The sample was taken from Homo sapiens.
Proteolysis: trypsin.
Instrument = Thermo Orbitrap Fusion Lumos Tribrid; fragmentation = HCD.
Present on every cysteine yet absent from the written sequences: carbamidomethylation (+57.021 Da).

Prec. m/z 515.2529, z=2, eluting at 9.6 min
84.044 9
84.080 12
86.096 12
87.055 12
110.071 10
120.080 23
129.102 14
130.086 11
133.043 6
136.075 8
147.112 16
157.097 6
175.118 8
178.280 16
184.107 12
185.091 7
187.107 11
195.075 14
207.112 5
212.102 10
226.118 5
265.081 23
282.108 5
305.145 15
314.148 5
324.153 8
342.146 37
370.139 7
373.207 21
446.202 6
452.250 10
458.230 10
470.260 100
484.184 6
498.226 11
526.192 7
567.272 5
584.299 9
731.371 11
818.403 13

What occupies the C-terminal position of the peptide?
Residue: lysine (K).

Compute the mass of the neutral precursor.
1028.491 Da, from (m/z − 1.00728) × 2.

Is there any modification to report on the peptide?
No, nothing to report.

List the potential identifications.
NPSFNPPEK
Estimated probability: 99%

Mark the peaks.
84.044	imm(E-H2O)
84.080	imm(K-NH3)
87.055	a1
120.080	imm(F)
129.102	y1-H2O
130.086	y1-NH3
147.112	y1
157.097	int. PS-CO
184.107	a2
185.091	int. PS
195.075	b2-NH3
212.102	b2
282.108	b3-NH3
324.153	int. PPE
373.207	y3
446.202	b4
452.250	y4-H2O
458.230	y8^2
470.260	y4
567.272	y5-NH3
584.299	y5
731.371	y6
818.403	y7

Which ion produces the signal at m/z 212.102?
The peak at m/z 212.102 is b2: the first 2 residues (NP), charge 1+.